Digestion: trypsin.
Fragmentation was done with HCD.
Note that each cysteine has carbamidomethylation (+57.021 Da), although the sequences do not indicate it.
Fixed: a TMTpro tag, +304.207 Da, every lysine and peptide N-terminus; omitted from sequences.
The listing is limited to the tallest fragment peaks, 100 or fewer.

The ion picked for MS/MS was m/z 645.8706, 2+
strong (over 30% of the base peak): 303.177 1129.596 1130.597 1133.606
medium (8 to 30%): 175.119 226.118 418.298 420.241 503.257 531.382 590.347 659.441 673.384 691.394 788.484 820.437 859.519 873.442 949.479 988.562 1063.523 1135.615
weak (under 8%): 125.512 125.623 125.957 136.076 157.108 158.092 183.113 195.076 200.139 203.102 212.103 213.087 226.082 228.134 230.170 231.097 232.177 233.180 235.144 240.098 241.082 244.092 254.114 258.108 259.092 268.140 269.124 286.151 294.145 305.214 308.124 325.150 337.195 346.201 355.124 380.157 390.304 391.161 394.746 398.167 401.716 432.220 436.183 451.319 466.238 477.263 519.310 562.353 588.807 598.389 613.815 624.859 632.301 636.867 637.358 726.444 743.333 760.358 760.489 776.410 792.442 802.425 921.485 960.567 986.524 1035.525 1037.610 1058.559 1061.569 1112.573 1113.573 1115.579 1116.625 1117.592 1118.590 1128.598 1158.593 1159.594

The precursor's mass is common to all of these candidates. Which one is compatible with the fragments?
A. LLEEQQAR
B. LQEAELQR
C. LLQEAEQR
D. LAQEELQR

Choice C (LLQEAEQR).

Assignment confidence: near certain, 99%
Explained peaks: {"y2": 303.177, "b6": 988.562, "y1": 175.119, "b4": 788.484, "b1": 418.298, "y4": 503.257, "y7": 873.442, "b2": 531.382, "b3": 659.441, "b5": 859.519, "y2-NH3": 286.151, "cleaved tag": 305.214, "p-NH3++": 637.358, "a1": 390.304, "b7": 1116.625, "p-H2O++": 636.867, "y6": 760.358, "y1-NH3": 158.092, "y5": 632.301, "a6": 960.567, "a4": 760.489, "y6-NH3": 743.333, "y1-H2O": 157.108, "y3": 432.220}